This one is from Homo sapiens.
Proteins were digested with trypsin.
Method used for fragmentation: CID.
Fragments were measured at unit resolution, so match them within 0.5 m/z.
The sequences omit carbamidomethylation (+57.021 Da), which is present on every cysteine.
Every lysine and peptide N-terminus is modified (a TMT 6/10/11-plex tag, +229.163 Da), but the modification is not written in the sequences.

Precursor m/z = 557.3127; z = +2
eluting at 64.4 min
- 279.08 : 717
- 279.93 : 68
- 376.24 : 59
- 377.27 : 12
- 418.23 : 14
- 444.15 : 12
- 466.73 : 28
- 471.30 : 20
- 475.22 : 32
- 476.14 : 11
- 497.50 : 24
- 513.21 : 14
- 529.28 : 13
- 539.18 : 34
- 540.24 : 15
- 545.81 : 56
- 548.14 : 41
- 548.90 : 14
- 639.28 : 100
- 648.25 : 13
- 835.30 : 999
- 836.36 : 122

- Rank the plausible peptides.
  FVYPVPY
Conf.: 0.95

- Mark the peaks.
  y2 = 279.08, y4 = 475.22, b3 = 639.28, b5 = 835.30, precursor-H2O 2+ = 548.14, b5 isotope = 836.36

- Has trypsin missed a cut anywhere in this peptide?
  None.